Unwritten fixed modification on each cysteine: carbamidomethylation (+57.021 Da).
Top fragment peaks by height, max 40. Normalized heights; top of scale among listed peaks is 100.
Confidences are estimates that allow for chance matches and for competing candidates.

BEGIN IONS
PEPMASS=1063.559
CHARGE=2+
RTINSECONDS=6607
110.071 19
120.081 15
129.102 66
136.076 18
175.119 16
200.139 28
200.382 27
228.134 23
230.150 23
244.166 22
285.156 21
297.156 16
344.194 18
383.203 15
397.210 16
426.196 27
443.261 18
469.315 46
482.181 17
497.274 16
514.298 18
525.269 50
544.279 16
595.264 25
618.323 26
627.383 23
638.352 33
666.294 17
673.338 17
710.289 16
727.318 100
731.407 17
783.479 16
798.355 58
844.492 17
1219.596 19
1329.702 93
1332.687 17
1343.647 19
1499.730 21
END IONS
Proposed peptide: TKNVALGVFDALVAPCSHIN
How sure: good, 90%
Other candidates: -
Mods: only the fixed ones
Bonds covered: 9 of 19
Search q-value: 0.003
Order taken from the database: T1-K2, G7-V8, F9-V13, P15-S17, H18-N20
Assignments:
| m/z | ion |
|---|---|
| 383.203 | y3 |
| 727.318 | y6 |
| 798.355 | y7 |
| 1343.647 | y12 |
| 1499.730 | y14 |
| 230.150 | b2 |
| 344.194 | b3 |
| 443.261 | b4 |
| 514.298 | b5 |
| 627.383 | b6 |
| 783.479 | b8 |
| 228.134 | y2-H2O |
| 710.289 | y6-NH3 |
| 497.274 | b5-NH3 |
| 285.156 | internal NVA |
| 482.181 | internal PCSH |
| 595.264 | internal PCSHI |
| 110.071 | imm(H) |
| 120.081 | imm(F) |

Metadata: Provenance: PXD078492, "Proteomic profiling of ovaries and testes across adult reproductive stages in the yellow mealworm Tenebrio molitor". This sample is of Tenebrio molitor origin. Sample conditions: material: ovary; time: 1 days post-eclosion. Enzyme: trypsin. For these measurements the instrument was Q Exactive HF and fragmentation was done by HCD.